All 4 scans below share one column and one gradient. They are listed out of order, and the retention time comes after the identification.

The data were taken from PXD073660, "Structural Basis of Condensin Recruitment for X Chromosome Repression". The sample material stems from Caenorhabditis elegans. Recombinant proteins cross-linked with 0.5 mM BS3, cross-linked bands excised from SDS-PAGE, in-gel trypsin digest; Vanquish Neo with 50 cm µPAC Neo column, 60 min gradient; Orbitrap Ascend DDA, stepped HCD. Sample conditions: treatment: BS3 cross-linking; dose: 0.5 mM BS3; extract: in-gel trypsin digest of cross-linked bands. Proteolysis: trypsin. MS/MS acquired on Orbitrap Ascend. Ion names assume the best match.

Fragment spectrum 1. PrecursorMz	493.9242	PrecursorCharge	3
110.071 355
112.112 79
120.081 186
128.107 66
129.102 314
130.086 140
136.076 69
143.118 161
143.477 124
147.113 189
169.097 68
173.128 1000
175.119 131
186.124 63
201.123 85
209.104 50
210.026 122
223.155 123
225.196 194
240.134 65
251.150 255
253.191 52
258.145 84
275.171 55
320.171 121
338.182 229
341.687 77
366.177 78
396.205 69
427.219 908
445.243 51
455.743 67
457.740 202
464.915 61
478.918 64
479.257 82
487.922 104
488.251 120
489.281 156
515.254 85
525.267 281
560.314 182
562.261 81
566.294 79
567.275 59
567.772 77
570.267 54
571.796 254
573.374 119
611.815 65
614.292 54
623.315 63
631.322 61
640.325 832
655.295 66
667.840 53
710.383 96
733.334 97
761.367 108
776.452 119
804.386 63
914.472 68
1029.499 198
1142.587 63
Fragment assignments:
ion	m/z
y1 +K	147.11
y2 +Q	275.17
y4 +SY	525.27
y5 +K(+57.02)	710.38
y7 +GF	914.47
y7^2	457.74
y8 +D	1029.50
y8^2	515.25
y9 +L	1142.59
y9^2	571.80
y10^2 +H	640.33
y10^3	427.22
y11^3 +I	464.92
b2 +SI	201.12
b3 +H	338.18
b5 +LD	566.29
b6 +G	623.32
y1-H2O	129.10
y1-NH3	130.09
y2-NH3	258.15
y10-H2O^2	631.32
b3-H2O	320.17
a2	173.13
parent-H2O^3	487.92
parent-NH3^3	488.25
internal IH-CO	223.16
internal IH	251.15
internal HLD	366.18
imm. H	110.07
imm. F	120.08
imm. Y	136.08
Potential peptides:
#1 SIHLDGFK(+57.02)SYQK, probability 0.90
Recorded at 34.2 min

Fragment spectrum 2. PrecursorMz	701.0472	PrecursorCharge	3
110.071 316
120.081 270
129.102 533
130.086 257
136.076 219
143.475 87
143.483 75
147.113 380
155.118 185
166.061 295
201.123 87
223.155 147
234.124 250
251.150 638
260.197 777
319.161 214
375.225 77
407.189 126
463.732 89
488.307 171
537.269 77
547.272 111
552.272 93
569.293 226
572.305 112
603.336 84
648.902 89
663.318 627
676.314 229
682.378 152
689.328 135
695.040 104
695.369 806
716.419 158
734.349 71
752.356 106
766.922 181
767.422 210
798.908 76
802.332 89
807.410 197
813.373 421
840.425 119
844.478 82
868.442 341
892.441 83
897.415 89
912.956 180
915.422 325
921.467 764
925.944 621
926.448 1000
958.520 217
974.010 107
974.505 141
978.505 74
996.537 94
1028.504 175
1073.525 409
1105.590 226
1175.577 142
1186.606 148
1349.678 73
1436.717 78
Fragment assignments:
ion	m/z
y1 +K	147.11
y2 +L	260.20
y3 +D	375.23
y4 +L	488.31
y5 +D	603.34
y6 +L	716.42
y7 +Q	844.48
y8 +N	958.52
y9 +F	1105.59
y13^2	766.92
y17^2	974.01
b1 +(+26.02)-K	155.12
b5	569.29
b6 +L	682.38
b8 +GE	868.44
b9 +K	996.54
b10^2 +F	572.31
b14^2	807.41
b16^2 +LD	921.47
y1-H2O	129.10
y1-NH3	130.09
b5-NH3	552.27
b16-NH3^2	912.96
parent-H2O^3	695.04
parent-NH3^3	695.37
imm. F	120.08
y13^2 M+1	767.42
y17^2 M+1	974.51
Potential peptides:
#1 (+26.02)-KGIEDLGEKFNQLDLDLK, probability 0.90
Recorded at 58.0 min

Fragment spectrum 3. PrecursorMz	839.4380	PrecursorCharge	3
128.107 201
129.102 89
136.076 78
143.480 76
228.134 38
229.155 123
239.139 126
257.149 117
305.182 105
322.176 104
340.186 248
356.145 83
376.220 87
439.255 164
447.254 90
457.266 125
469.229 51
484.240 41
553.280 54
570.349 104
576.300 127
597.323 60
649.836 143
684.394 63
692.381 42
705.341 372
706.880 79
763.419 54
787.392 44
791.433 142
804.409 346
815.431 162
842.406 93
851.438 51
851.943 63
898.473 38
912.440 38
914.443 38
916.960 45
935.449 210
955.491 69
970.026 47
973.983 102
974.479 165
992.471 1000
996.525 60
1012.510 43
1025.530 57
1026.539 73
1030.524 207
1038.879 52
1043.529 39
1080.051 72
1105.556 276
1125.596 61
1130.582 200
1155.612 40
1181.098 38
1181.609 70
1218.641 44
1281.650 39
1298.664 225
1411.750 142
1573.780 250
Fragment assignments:
ion	m/z
y3 +GTK	305.18
y4 +A	376.22
y5 +A	447.25
y6 +E	576.30
y7 +E	705.34
y8 +V	804.41
y9 +M	935.45
y10 +G	992.47
y11 +L	1105.56
y11^2	553.28
y12 +I	1218.64
y15 +PEE	1573.78
y15^2	787.39
y16^2 +K	851.44
y17^2 +M	916.96
y18^2 +N	973.98
y19^2 +L	1030.52
y20^2 +V	1080.05
y21^2 +T	1130.58
y22^2 +T	1181.10
b2 +(+42.01)-IT	257.15
b4 +TV	457.27
b5 +L	570.35
b6 +N	684.39
b7 +M	815.43
b11	1298.66
b11^2	649.84
b12 +I	1411.75
b14^2 +LG	791.43
y1-H2O	129.10
b2-H2O	239.14
b3-H2O	340.19
b4-H2O	439.26
b11-NH3	1281.65
a1	128.11
a2	229.16
internal LN	228.13
internal PEE	356.15
internal PEEI	469.23
internal KPEE	484.24
y16^2 M+1	851.94
y18^2 M+1	974.48
y22^2 M+1	1181.61
Potential peptides:
#1 (+42.01)-ITTVLNMKPEEILGMVEEAAGTK, probability 0.85
Recorded at 68.8 min

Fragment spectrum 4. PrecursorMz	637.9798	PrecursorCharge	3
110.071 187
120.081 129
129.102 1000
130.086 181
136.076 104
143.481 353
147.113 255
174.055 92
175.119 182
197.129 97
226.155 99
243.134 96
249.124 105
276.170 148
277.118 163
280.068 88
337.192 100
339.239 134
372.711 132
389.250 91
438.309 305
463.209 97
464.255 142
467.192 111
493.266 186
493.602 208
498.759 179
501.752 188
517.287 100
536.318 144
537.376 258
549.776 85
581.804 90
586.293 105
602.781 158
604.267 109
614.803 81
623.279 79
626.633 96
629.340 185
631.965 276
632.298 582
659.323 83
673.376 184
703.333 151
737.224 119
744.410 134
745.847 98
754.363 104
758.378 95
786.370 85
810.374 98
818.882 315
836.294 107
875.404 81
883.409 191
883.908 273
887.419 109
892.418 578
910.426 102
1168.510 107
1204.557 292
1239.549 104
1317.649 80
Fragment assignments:
ion	m/z
y1 +K	147.11
y3 +NK	389.25
y4 +F	536.32
y5 +H	673.38
y5^2	337.19
y6 +A	744.41
y6^2	372.71
y8^2 +EE	501.75
y10 +SD	1204.56
y10^2	602.78
y11 +L	1317.65
y11^2	659.32
y12^2 +W(+3.99)	754.36
y13^2 +E	818.88
y14^2 +F	892.42
b2 +KF	276.17
b7	910.43
b9 +EE	1168.51
b10 +A	1239.55
b14^2	883.41
y1-H2O	129.10
y1-NH3	130.09
y12-NH3^2	745.85
y14-NH3^2	883.91
parent-NH3^3	632.30
internal FE-CO	249.12
internal FE	277.12
internal FEW(+3.99)	467.19
imm. H	110.07
imm. F	120.08
Potential peptides:
#1 KFEW(+3.99)LSDEEAHFNKK, probability 0.90
Recorded at 40.4 min